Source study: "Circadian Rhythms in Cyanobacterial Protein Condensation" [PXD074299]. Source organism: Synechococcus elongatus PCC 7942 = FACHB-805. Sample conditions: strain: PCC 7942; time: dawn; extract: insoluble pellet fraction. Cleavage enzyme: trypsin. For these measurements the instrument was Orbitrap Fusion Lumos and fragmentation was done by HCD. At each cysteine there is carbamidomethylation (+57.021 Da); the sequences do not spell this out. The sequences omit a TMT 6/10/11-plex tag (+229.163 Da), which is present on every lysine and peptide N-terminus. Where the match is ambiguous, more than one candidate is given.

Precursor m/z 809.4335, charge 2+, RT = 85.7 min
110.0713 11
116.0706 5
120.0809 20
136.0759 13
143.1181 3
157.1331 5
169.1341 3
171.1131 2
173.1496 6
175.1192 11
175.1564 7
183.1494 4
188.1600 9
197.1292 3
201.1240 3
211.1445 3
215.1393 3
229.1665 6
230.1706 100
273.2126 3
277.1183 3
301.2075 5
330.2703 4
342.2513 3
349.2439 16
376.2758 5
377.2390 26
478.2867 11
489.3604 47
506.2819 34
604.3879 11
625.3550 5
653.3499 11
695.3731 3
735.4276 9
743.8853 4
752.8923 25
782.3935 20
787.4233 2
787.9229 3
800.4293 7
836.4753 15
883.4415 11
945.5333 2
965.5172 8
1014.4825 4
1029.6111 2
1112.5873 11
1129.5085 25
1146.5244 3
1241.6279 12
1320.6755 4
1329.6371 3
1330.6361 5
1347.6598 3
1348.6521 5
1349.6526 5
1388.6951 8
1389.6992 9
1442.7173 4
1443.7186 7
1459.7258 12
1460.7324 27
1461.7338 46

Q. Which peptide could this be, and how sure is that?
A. FEFETMDKL
Match probability: 0.99

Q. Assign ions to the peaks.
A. 489.3604 y2, 604.3879 y3, 735.4276 y4, 836.4753 y5, 965.5172 y6, 1112.5873 y7, 1241.6279 y8, 377.2390 b1, 506.2819 b2, 653.3499 b3, 782.3935 b4, 883.4415 b5, 1014.4825 b6, 1129.5085 b7, 743.8853 b8^2, 349.2439 a1, 478.2867 a2, 625.3550 a3, 800.4293 prec-H2O^2, 277.1183 internal EF, 120.0809 immonium F, 230.1706 whole tag

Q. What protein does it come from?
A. Ribulose bisphosphate carboxylase large chain (cbbL, Q31NB3), residues 464 to 472.